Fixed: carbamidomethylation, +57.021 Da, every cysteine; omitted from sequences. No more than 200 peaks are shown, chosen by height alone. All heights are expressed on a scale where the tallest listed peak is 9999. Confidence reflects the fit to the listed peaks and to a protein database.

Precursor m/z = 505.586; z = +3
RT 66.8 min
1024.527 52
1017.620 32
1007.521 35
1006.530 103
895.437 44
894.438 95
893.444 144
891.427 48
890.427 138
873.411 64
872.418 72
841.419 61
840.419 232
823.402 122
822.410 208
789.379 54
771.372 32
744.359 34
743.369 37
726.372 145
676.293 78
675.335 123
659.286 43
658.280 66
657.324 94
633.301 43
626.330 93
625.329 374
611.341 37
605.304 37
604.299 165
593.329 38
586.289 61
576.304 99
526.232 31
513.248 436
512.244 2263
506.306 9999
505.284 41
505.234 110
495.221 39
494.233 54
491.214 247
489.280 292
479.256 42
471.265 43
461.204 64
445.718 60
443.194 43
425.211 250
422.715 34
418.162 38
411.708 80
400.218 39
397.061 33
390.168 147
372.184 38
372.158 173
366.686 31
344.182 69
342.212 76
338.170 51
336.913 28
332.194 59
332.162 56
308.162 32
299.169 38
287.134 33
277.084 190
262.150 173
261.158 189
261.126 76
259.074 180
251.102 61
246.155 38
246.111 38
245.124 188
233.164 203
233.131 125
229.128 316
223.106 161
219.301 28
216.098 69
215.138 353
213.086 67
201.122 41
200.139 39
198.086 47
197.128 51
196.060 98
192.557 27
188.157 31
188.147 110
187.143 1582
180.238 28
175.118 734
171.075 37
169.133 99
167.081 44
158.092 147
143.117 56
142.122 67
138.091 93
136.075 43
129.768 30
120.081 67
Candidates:
  TIEM(+15.99)LANTISYSR: very strong, 99%
PTMs: oxidation on M4
Calculated mass: 1513.7446 Da
Cleavages seen: 11 of 12
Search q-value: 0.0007
Protein: A-type ATP synthase subunit I (atpI, A0A060HN12)
Location: 607-619
Organism: Nitrososphaera viennensis
Peak labels: 512.244 [y4], 187.143 [a2], 175.118 [y1], 513.248 [y4 M+1], 625.329 [y5], 215.138 [b2], 425.211 [y3], 491.214 [b4], 840.419 [y7], 822.410 [y7-H2O], 277.084 [int EM(+15.99)], 245.124 [y2-NH3], 259.074 [int EM(+15.99)-H2O], 262.150 [y2], 372.158 [int IEM(+15.99)-H2O], 604.299 [b5], 223.106 [int SY-CO], 158.092 [y1-NH3], 390.168 [int IEM(+15.99)], 726.372 [y6], 893.444 [y8-H2O], 890.427 [b8], 233.131 [int M(+15.99)L-CO], 675.335 [b6], 188.147 [a2 M+1], 1006.530 [y9-H2O], 576.304 [a5], 657.324 [b6-H2O], 626.330 [y5 M+1], 411.708 [y7-H2O 2+], 261.126 [int M(+15.99)L], 872.418 [b8-H2O], 344.182 [b3], 216.098 [int NT], 461.204 [int EM(+15.99)LA], 586.289 [y10 2+], 841.419 [y7 M+1], 251.102 [int SY], 332.162 [int M(+15.99)LA], 494.233 [y4-H2O], 789.379 [b7], 197.128 [b2-H2O], 891.427 [b8 M+1], 198.086 [int NT-H2O], 136.075 [imm Y], 201.122 [int IS], 400.218 [int LANT], 495.221 [y4-NH3], 299.169 [int LAN], 611.341 [b6-CH4SO], 605.304 [b5 M+1], 1007.521 [y9-NH3], 287.134 [int ANT], 771.372 [b7-H2O]

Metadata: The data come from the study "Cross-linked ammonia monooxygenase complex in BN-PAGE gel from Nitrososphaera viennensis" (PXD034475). Organism of origin: Nitrososphaera viennensis EN76. Sample details: strain: EN76; material: membrane protein complex (ammonia monooxygenase band); treatment: DSSO cross-linking; medium: freshwater medium with ammonium chloride and pyruvate, continuous culture; extract: DDM membrane extract, BN-PAGE band 7. Protein digestion was performed with trypsin. MS instrument: Q Exactive HF | fragmentation: HCD.